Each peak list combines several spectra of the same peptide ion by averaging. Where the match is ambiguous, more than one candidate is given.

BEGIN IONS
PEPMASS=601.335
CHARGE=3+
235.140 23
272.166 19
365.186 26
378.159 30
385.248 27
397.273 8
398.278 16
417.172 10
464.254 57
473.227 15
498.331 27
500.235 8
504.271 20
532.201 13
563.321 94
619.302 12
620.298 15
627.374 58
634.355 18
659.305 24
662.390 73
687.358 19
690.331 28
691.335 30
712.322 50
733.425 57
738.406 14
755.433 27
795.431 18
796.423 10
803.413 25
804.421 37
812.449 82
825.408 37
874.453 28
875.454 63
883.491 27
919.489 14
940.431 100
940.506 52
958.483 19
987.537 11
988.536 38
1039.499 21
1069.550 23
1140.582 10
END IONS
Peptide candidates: {"GHAVVVVAEGAGQELIPR": "firm"}
Modified residues: none
Molecular formula: C79H132N24O24
Calculated mass: 1800.9846 Da
Intensity explained: 50%
Cleavages seen: 13 of 17
Order not shown by the fragments: G1-V4, P17-R18
Fragment annotation: 272.166: y2, 365.186: b4, 385.248: y3, 397.273: int VVVV, 464.254: b5, 498.331: y4, 563.321: b6, 627.374: y5, 662.390: b7, 733.425: b8, 738.406: y6-17, 755.433: y6, 795.431: y7-17, 796.423: y7-17 isotope, 812.449: y7, 883.491: y8, 919.489: b10, 940.506: y9, 1069.550: y10, 1140.582: y11

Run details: The sample material stems from Zea mays. Peptides were fragmented with CID.